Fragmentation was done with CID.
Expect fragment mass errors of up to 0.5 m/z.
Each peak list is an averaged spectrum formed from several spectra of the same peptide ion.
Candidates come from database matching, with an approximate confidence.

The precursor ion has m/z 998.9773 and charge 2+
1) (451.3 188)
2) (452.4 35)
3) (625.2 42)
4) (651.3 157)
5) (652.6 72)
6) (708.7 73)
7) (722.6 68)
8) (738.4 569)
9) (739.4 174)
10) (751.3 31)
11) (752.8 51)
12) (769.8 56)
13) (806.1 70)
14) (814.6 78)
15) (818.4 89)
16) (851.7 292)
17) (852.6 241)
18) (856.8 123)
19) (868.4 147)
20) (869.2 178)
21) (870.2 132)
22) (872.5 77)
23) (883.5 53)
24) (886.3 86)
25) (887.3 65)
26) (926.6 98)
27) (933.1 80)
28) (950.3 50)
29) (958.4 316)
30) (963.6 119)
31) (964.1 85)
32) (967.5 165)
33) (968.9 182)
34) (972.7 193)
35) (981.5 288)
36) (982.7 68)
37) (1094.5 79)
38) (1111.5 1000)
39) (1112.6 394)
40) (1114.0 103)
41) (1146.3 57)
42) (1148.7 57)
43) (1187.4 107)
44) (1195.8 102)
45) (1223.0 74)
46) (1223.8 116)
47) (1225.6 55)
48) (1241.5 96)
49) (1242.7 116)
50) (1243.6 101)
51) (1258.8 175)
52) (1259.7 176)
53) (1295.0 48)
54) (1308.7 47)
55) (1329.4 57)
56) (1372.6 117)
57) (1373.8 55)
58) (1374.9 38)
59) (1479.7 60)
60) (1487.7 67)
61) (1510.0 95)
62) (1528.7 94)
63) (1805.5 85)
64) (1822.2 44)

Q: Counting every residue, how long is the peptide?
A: Number of residues: 16.

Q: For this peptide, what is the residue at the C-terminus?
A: Arginine, symbol R.

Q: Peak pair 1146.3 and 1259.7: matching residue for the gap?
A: Taking the difference yields 113.4, in agreement with leucine or isoleucine (L/I), residue mass 113.1.

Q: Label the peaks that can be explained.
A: 451.3 is y3 +YLR; 651.3 is y5 +SI; 738.4 is y6 +S; 851.7 is y7 +I; 1111.5 is y9 +PY; 1258.8 is y10 +M[Oxidation]; 1372.6 is y11 +N; 1487.7 is y12 +D; 625.2 is b5; 886.3 is b7 +NM[Oxidation]; 1146.3 is b9 +PY; 1259.7 is b10 +I; 1094.5 is y9-NH3; 868.4 is b7-H2O; 869.2 is b7-NH3; 1241.5 is b10-H2O; 1329.4 is b11-NH3; 1528.7 is b13-H2O; 452.4 is y3 iso1; 1112.6 is y9 iso1

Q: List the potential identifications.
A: FFTNDNM[Oxidation]PYISSIYLR
Posterior probability: 99%
Runners-up: none close

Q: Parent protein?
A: Uncharacterized protein C29B5.04c (SPBC29B5.04c, Q9HGP1), residues 361 to 376.